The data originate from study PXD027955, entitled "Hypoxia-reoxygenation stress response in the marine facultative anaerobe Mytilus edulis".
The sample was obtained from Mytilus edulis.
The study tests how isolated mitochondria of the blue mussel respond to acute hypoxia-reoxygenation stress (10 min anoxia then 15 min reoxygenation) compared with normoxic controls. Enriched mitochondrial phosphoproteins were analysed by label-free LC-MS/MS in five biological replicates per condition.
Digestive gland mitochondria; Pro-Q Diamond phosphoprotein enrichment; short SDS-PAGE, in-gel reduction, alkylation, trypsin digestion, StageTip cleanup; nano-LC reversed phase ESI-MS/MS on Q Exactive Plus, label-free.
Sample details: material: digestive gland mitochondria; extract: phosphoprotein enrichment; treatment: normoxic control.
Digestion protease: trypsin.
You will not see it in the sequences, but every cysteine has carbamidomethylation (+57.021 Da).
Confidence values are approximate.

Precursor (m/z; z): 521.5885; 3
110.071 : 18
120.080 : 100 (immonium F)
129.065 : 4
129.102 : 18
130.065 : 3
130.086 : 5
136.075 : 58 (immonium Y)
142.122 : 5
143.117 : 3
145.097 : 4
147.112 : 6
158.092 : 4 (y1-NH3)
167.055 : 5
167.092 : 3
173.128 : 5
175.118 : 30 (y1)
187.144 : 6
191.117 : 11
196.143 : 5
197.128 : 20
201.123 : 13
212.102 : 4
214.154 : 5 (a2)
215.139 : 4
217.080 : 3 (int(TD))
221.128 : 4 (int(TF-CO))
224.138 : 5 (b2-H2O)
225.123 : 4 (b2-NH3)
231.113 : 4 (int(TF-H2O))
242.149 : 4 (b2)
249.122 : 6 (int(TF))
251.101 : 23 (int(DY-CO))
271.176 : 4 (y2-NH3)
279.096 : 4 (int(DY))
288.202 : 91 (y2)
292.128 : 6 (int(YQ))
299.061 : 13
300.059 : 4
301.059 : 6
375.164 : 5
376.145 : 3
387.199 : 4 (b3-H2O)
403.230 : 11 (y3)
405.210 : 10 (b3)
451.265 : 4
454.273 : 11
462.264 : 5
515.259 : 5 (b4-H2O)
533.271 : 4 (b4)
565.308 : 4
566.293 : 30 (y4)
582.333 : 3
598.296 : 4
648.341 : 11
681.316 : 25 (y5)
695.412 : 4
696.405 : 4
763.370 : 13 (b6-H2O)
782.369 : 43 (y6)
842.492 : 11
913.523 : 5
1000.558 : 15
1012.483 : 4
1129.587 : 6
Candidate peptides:
1. QLYQTFTDYDIR | confident, 99%
Theoretical neutral mass: 1561.7413 Da | Precursor mass error: +1.5 ppm | Explained intensity: 65% | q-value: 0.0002 | Residues whose order the peaks leave open: Q1-L2, T5-F6